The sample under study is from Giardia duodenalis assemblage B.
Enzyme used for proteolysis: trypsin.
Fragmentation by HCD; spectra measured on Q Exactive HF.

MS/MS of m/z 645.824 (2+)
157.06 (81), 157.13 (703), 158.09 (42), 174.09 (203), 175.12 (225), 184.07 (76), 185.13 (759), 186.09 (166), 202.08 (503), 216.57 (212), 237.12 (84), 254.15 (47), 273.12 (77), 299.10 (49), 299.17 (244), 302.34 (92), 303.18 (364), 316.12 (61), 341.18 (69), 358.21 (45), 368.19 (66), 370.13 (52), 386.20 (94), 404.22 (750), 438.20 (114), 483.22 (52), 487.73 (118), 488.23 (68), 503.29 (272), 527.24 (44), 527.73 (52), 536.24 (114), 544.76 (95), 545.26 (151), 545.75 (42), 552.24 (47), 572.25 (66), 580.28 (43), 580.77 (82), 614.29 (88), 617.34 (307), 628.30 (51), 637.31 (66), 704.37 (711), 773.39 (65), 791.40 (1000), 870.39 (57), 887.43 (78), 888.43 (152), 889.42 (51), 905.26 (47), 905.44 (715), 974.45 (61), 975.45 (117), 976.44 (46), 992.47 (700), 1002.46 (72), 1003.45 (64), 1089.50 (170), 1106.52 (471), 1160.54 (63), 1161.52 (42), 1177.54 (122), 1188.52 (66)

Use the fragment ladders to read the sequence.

The precursor at m/z 645.824 with charge 2+ has a neutral mass of 1289.633 Da.

y ions in order from the C-terminus, measured from water plus a proton (19.018):
y1 175.12: +156.10 = R
y ion 303.18: +128.06 = a gap (could be Q, or A + G, in either order)
y ion 404.22: +101.04 = T
y ion 503.29: +99.07 = V
y ion 617.34: +114.05 = N
y ion 704.37: +87.03 = S
y ion 791.40: +87.03 = S
y ion 905.44: +114.04 = N
y ion 992.47: +87.03 = S
y ion 1106.52: +114.05 = N
Last y ion to whole peptide (MH+): 184.12 = a gap (could be A + L/I, in either order)

b ions, from the N-terminus, starting at a proton (1.007):
b2 185.13: +184.12 = a gap (could be A + L/I, in either order)
b3 299.17: +114.04 = N
b4 386.20: +87.03 = S
b ion 887.43: +501.23 = unidentified residues

Partial sequence: [184.12]NSNSSNVT[128.06]R.

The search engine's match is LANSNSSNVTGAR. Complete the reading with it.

Gap 184.12 -> LA (184.121)
Gap 128.06 -> GA (128.059)
Total: 1289.632 Da calculated, 1289.633 Da from the precursor.

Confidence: firm, 99%
Fragment matches: 175.12 y1, 303.18 y3, 404.22 y4, 503.29 y5, 617.34 y6, 704.37 y7, 791.40 y8, 905.44 y9, 992.47 y10, 1106.52 y11, 185.13 b2, 299.17 b3, 386.20 b4, 887.43 b9, 158.09 y1-17, 773.39 y8-18, 975.45 y10-17, 487.73 y10-18^2, 488.23 y10-17^2, 1089.50 y11-17, 544.76 y11-18^2, 545.26 y11-17^2, 1160.54 y12-17, 580.28 y12-18^2, 580.77 y12-17^2, 368.19 b4-18, 483.22 b5-17, 870.39 b9-17, 157.13 a2, 358.21 a4, 637.31 prec-17^2, 174.09 int. NS-28, 184.07 int. NS-18, 186.09 int. AN, 202.08 int. NS, 273.12 int. ANS, 316.12 int. NSN